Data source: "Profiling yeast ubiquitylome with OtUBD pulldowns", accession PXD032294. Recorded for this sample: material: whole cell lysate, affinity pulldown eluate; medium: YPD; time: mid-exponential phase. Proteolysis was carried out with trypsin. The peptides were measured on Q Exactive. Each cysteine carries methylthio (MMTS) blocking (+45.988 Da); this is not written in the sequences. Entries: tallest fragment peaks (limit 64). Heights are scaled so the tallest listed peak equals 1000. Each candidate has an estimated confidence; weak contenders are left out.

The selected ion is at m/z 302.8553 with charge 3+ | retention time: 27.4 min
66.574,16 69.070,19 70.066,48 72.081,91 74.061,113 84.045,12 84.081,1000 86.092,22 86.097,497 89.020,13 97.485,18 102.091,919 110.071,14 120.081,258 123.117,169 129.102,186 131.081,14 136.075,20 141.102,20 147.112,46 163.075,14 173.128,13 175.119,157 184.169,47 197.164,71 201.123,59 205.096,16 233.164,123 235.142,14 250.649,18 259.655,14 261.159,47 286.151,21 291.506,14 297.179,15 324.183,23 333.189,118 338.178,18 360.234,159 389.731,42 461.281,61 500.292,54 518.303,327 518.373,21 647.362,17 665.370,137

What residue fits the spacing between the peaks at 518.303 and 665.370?
It works out to 147.067, which fits phenylalanine (F) (residue mass 147.068).

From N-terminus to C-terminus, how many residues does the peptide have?
Length: 8 residues.

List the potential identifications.
KIFGTGKR
Est. probability: 0.99
Also possible: none found

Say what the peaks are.
74.061 -> T immonium | 84.081 -> K-NH3 immonium | 86.097 -> L/I immonium | 120.081 -> F immonium | 175.119 -> y(1) | 250.649 -> y(5)-H2O^2 | 259.655 -> y(5)^2 | 297.179 -> precursor-NH3^3 | 324.183 -> y(6)-H2O^2 | 333.189 -> y(6)^2 | 360.234 -> y(3) | 389.731 -> y(7)^2 | 461.281 -> y(4) | 500.292 -> y(5)-H2O | 518.303 -> y(5) | 647.362 -> y(6)-H2O | 665.370 -> y(6)

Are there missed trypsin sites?
2 skipped, after K1 and K7.

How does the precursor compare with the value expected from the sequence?
Using the theoretical m/z of 302.8555, one obtains an error of -0.7 ppm.

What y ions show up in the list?
y1, y3, y4, y5, y6 and y7.